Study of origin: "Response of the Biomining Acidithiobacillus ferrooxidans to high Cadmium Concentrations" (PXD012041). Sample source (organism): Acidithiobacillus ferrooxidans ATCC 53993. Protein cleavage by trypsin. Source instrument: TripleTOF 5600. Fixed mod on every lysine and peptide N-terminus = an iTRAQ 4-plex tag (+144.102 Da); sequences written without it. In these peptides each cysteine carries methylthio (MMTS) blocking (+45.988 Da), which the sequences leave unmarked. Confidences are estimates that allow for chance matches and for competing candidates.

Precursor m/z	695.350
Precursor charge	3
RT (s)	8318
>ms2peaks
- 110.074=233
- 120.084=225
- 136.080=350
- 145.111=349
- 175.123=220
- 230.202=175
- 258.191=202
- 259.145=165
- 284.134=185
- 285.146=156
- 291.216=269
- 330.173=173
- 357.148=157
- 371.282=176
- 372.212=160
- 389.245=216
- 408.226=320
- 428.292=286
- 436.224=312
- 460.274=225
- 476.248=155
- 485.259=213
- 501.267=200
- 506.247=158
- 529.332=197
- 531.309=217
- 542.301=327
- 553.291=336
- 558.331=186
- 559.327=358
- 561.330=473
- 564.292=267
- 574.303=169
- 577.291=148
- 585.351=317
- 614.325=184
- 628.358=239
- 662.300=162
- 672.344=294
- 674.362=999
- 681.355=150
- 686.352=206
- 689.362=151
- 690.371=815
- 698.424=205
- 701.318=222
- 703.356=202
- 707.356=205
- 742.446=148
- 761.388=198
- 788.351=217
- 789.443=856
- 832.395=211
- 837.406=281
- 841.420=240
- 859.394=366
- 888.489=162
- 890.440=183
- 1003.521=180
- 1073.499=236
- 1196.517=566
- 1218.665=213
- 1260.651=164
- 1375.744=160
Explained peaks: 389.245 (y3+ +LTR) | 561.330 (y5+ +TA) | 690.371 (y6+ +E) | 789.443 (y7+ +V) | 1003.521 (y9+ +DV) | 258.191 (b1+ +I) | 371.282 (b2+ +L) | 428.292 (b3+ +G) | 559.327 (b4+ +M) | 674.362 (b5+ +D) | 1196.517 (b9+)
Ranking:
#1 ILGMDYEDDVVETALTR | 99%
Elemental formula: C87[13C]3H146N21[15N]O32S
Calculated mass: 2083.0265 Da
Matched intensity: 31%
Bonds covered: 11 of 16
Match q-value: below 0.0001
Precursor neutral mass: 2083.028 Da
Order not shown by the fragments: Y6-D8, T13-A14, L15-R17